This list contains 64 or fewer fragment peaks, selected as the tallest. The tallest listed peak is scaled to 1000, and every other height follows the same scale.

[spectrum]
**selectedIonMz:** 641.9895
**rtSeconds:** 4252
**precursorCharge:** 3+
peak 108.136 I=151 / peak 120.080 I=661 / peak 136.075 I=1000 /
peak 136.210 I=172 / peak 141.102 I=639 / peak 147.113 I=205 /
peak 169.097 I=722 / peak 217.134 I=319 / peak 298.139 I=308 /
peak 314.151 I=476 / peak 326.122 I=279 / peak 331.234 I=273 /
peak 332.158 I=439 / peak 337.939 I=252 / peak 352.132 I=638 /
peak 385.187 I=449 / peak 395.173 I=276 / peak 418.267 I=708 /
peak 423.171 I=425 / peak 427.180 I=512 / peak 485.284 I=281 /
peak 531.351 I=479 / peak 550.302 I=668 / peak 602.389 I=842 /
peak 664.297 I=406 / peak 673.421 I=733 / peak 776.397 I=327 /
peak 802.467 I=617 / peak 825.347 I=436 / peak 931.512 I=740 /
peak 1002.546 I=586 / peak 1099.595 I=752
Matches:
1) MGYAPFSAPAEEAAISALK [99%]
Mods: none | Elemental formula: C87H134N20O27S | Calculated mass: 1922.9448 Da | Explained intensity: 80% | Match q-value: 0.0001 | Order not fixed by the main ion series: M1-Y3, P5-A8, A17-L18
What each peak is:
120.080 F immonium
136.075 Y immonium
141.102 int. AP-CO
147.113 y1
169.097 int. AP
298.139 int. PAE
331.234 y3
332.158 int. YAP
352.132 b3
395.173 a4
418.267 y4
423.171 b4
427.180 int. PAEE
531.351 y5
550.302 y11++
602.389 y6
673.421 y7
802.467 y8
825.347 b8
931.512 y9
1002.546 y10
1099.595 y11

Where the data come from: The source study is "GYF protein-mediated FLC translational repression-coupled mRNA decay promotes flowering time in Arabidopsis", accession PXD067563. The sample was prepared from Arabidopsis thaliana. The proteins underwent trypsin digestion. Which instrument and fragmentation? Orbitrap Eclipse and HCD.